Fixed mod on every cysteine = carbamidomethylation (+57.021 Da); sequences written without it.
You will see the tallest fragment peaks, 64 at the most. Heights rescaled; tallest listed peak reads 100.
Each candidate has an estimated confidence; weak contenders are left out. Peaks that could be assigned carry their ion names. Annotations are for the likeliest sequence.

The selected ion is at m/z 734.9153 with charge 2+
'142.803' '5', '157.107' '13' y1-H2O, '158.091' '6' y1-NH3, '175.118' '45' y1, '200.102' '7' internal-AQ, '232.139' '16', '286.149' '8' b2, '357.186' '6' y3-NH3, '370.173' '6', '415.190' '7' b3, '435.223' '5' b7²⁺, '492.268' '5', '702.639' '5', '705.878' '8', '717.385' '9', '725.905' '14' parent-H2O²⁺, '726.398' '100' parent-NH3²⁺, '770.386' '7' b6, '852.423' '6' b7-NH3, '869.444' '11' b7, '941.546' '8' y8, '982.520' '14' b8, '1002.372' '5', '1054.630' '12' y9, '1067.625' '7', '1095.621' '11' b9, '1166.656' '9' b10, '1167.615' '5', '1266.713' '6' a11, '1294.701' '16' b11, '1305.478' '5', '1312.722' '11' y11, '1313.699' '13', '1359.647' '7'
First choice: REELQNVIIAQR
Est. probability: 99%
Modified residues: none; Elemental formula: C62H109N21O20; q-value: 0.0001; Protein's organism: Caenorhabditis elegans; Observed mass: 1467.816 Da; Order not shown by the fragments: Q5-N6

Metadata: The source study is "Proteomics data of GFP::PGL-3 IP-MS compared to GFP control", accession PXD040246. The sample was prepared from Caenorhabditis elegans. Experimental condition: material: embryos; treatment: heat stress (26 °C); extract: GFP-Trap immunoprecipitation. Digestion: trypsin. Note that the data were acquired on Orbitrap Exploris 480 with HCD fragmentation.